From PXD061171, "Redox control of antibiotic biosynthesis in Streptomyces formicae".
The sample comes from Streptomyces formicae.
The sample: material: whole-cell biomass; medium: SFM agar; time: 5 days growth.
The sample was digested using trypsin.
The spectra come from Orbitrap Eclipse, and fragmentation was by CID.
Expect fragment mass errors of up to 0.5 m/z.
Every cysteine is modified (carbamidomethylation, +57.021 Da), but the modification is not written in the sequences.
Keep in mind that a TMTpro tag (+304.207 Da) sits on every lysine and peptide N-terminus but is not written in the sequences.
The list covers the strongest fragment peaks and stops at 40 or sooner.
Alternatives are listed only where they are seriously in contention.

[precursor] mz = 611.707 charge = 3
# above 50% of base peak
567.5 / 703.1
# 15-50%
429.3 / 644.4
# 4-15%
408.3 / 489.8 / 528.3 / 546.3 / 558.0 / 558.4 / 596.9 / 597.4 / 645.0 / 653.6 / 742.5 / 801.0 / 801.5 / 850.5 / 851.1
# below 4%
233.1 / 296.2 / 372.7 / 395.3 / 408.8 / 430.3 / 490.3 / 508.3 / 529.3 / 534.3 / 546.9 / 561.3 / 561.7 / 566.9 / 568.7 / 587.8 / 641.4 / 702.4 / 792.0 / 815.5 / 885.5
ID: GVLGIAYLTLVPVVD
Posterior probability: 90%
Modifications: only the fixed ones
Formula: C81[13C]7H146N16[15N]2O23
Monoisotopic mass: 1832.0984 Da
Intensity explained: 55%
Bonds covered: 8 of 14
Taxon: Streptomyces formicae
Stretches of unproven order: G1-A6, P12-V13
Fragment assignments: 233.1 [y2]; 408.3 [b6++]; 429.3 [y4]; 430.3 [y4 isotope]; 489.8 [b7++]; 528.3 [y5]; 529.3 [y5 isotope]; 546.3 [b8++ or a3]; 587.8 [b9-H2O++]; 596.9 [b9++]; 641.4 [y6]; 644.4 [b10-H2O++]; 653.6 [b10++]; 703.1 [b11++]; 742.5 [y7]; 801.0 [b13++]; 815.5 [b6]; 850.5 [b14++]